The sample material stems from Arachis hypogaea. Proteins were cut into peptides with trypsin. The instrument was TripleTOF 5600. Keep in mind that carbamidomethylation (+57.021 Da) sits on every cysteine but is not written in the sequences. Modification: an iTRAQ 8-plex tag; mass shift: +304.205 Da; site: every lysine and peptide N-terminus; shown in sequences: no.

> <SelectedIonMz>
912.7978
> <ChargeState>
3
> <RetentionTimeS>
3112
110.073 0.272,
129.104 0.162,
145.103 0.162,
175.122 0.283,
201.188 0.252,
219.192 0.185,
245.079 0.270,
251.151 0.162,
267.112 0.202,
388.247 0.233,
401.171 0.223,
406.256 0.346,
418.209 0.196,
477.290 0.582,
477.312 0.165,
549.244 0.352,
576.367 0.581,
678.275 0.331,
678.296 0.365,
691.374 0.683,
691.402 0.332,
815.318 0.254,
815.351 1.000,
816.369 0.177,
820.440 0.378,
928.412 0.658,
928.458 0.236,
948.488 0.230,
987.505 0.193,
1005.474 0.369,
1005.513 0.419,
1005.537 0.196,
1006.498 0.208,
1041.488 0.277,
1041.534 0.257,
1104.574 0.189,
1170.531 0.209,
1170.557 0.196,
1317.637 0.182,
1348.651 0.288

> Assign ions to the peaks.
175.122 = y1 +R, 418.209 = y3 +NE, 549.244 = y4 +M, 678.296 = y5 +E, 815.351 = y6 +H, 928.412 = y7 +L, 1041.534 = y8 +L, 1170.557 = y9 +E, 1317.637 = y10 +F, 406.256 = b1 +T, 477.290 = b2 +A, 576.367 = b3 +V, 691.402 = b4 +D, 820.440 = b5 +E, 948.488 = b6 +Q, 1005.513 = b7 +G, 1104.574 = b8 +V, 1348.651 = b10 +ED, 401.171 = y3-NH3, 987.505 = b7-H2O, 245.079 = int DE, 251.151 = int LH, 110.073 = Imm-H

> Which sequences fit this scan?
1) TAVDEQGVEDAFELLHEMNER (0.99)